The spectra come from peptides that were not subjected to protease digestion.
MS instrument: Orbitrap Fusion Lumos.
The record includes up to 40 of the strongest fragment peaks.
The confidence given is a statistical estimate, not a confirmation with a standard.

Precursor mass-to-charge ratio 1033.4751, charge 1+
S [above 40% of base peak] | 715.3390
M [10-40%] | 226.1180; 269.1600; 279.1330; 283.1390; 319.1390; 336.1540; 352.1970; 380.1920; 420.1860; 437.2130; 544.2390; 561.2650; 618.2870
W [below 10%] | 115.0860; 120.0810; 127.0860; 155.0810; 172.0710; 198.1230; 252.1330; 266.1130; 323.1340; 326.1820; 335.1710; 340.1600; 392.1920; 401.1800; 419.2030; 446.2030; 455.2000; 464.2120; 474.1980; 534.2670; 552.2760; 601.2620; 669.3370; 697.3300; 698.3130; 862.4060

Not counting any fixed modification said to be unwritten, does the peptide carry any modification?
The answer is no.

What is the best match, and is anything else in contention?
NGFPGPQGPY (99%)

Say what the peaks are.
| m/z | ion |
|---|---|
| 120.0810 | immonium F |
| 127.0860 | internal PG-CO |
| 155.0810 | internal PG |
| 172.0710 | b2 |
| 198.1230 | internal PQ-CO |
| 226.1180 | internal PQ |
| 252.1330 | internal PGP |
| 279.1330 | y2 |
| 283.1390 | internal GPQ |
| 319.1390 | b3 |
| 336.1540 | y3 |
| 340.1600 | internal GPQG |
| 380.1920 | internal PGPQ |
| 437.2130 | internal PGPQG |
| 446.2030 | y4-H2O |
| 455.2000 | b5-H2O |
| 464.2120 | y4 |
| 534.2670 | internal PGPQGP |
| 544.2390 | y5-NH3 |
| 561.2650 | y5 |
| 601.2620 | y6-NH3 |
| 618.2870 | y6 |
| 715.3390 | y7 |
| 862.4060 | y8 |

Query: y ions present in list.
y2, y3, y4, y5, y6, y7 and y8.

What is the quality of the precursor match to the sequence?
The theoretical m/z is 1033.4738, which gives an error of +1.3 ppm.

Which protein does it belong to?
Glutamine synthetase (GLUL, P15104, Homo sapiens), residues 152 to 161.

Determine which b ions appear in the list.
b2 and b3.